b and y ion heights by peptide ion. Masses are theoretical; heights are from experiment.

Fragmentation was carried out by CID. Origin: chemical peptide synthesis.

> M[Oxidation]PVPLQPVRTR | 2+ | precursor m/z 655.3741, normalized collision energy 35
245.095 22 b2+
276.167 7 y2+
314.698 1 y5++
344.164 38 b3+
378.727 2 y6++
432.268 3 y3+
435.269 3 y7++
441.217 1 b4+
483.796 100 y8++
517.794 3 b9++
531.336 7 y4+
533.330 36 y9++
554.301 7 b5+
568.318 7 b10++
581.856 17 y10++
628.389 50 y5+
682.359 6 b6+
756.448 28 y6+
779.412 1 b7+
869.532 5 y7+
878.480 1 b8+
966.584 70 y8+
1034.582 7 b9+
1065.653 4 y9+
1135.629 15 b10+
1162.705 4 y10+

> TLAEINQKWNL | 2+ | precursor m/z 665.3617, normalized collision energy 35
215.139 9 b2+
246.145 14 y2+
286.176 10 b3+
401.714 1 y6++
415.219 25 b4+
432.224 10 y3+
449.753 1 b8++
458.256 2 y7++
522.777 1 y8++
528.303 32 b5+
542.793 24 b9++
558.296 27 y9++
560.319 24 y4+
599.814 100 b10++
614.838 8 y10++
688.378 12 y5+
770.404 17 b7+
802.421 51 y6+
898.499 23 b8+
915.505 21 y7+
1044.547 12 y8+
1084.579 47 b9+
1115.584 18 y9+
1198.621 2 b10+
1228.668 1 y10+

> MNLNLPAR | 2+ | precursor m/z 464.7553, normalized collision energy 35
175.119 3 y1+
246.091 29 b2+
246.156 29 y2+
342.214 4 y6++
343.209 52 y3+
359.175 16 b3+
399.235 5 y7++
456.293 100 y4+
473.218 4 b4+
570.336 42 y5+
586.302 16 b5+
683.354 40 b6+
683.420 40 y6+
754.392 1 b7+
797.463 12 y7+

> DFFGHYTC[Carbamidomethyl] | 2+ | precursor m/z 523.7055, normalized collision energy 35
179.048 21 y1+
263.103 31 b2+
280.096 5 y2+
290.613 1 y4++
319.124 1 y5++
384.161 2 b6++
392.658 34 y6++
410.171 9 b3+
434.685 3 b7++
443.159 5 y3+
466.192 5 y7++
467.193 3 b4+
580.218 2 y4+
604.251 4 b5+
637.240 37 y5+
767.315 11 b6+
784.308 100 y6+
868.362 58 b7+
931.377 1 y7+

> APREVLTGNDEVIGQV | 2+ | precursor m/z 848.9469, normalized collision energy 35
246.145 2 y2+
303.166 10 y3+
325.198 3 b3+
416.250 21 y4+
454.241 6 b4+
515.319 6 y5+
527.270 3 b10++
553.309 23 b5+
591.791 10 b11++
641.325 35 b12++
644.361 4 y6+
666.393 44 b6+
697.867 25 b13++
726.378 11 b14++
759.388 6 y7+
764.902 2 y14++
767.441 33 b7+
790.407 76 b15++
813.428 13 y15++
824.462 8 b8+
873.431 1 y8+
930.453 13 y9+
938.505 11 b9+
1031.500 23 y10+
1053.532 19 b10+
1144.584 16 y11+
1182.575 22 b11+
1243.653 2 y12+
1281.643 92 b12+
1372.695 2 y13+
1394.727 100 b13+
1451.749 24 b14+
1528.797 1 y14+
1579.807 1 b15+

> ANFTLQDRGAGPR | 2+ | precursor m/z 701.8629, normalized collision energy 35
272.172 6 y2+
307.180 26 y6++
329.193 12 y3+
333.156 10 b3+
364.694 2 y7++
400.230 10 y4+
428.723 7 y8++
434.203 10 b4+
457.252 54 y5+
485.265 12 y9++
502.251 4 b9++
547.287 9 b5+
566.281 2 b11++
609.323 17 y11++
613.353 100 y6+
666.344 35 y12++
675.346 16 b6+
728.380 4 y7+
790.373 17 b7+
856.438 3 y8+
946.474 15 b8+
969.522 2 y9+
1003.496 3 b9+
1070.570 2 y10+
1074.533 11 b10+
1131.554 11 b11+
1228.607 9 b12+

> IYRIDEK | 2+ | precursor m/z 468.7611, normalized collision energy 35
147.113 2 y1+
252.637 1 y4++
276.155 32 y2+
277.155 4 b2+
330.687 1 y5++
331.187 1 b5++
391.182 1 y3+
395.708 1 b6++
412.219 1 y6++
433.256 2 b3+
504.266 1 y4+
546.340 1 b4+
660.367 4 y5+
661.367 100 b5+
790.409 10 b6+
823.431 2 y6+

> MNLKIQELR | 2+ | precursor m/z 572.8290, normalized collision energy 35
175.119 6 y1+
244.138 4 b4++
246.091 33 b2+
273.156 1 y4++
288.203 64 y2+
329.698 1 y5++
359.175 22 b3+
393.745 10 y6++
417.246 11 y3+
429.231 1 b7++
450.287 25 y7++
485.773 2 b8++
487.270 9 b4+
507.309 27 y8++
545.304 58 y4+
600.354 21 b5+
658.388 100 y5+
728.412 5 b6+
786.483 50 y6+
857.455 49 b7+
899.567 26 y7+
970.539 8 b8+
1013.610 5 y8+

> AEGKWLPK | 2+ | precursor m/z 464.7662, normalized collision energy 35
147.113 4 y1+
201.087 17 b2+
244.166 41 y2+
258.108 2 b3+
272.168 1 y4++
336.216 1 y5++
357.250 10 y3+
364.726 100 y6++
386.203 4 b4+
391.713 2 b7++
429.248 9 y7++
543.329 25 y4+
572.283 6 b5+
671.424 4 y5+
685.367 52 b6+
728.445 78 y6+
782.420 8 b7+
857.488 1 y7+